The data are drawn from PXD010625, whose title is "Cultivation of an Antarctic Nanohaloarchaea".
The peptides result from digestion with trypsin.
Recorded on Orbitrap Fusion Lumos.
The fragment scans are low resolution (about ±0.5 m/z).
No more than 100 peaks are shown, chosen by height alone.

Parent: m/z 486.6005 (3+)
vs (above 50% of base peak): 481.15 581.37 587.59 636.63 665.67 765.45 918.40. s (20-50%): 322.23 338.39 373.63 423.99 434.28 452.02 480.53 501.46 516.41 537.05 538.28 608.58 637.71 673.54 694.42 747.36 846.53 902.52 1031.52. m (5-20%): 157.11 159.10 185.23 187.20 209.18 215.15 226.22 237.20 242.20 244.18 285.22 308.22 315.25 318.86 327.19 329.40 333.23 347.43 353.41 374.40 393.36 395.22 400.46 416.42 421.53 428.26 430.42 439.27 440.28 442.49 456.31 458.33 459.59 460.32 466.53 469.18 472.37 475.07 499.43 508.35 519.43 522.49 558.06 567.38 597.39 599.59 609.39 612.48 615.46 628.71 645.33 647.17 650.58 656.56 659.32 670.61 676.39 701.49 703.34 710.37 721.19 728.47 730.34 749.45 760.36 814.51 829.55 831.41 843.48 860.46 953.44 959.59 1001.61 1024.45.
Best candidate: QNTIVHALFTTGR
Estimated confidence: 0.99
Chemical formula: C64H104N20O19
Calculated monoisotopic mass: 1456.7787 Da
Residues whose order the peaks leave open: T11-R13
Peak labels:
mz,ion
157.11,y1-H2O
215.15,a2 or y2-NH3
315.25,y3-H2O
327.19,b3-NH3
333.23,y3
338.39,b6-H2O++
434.28,y4
452.02,y8++
480.53,prec-H2O+++
501.46,y9++
538.28,b5-H2O
558.06,y10++
581.37,y5
608.58,y11++
665.67,y12++
676.39,y6-H2O or b6-NH3
694.42,y6
765.45,y7
902.52,y8
1001.61,y9
1024.45,b9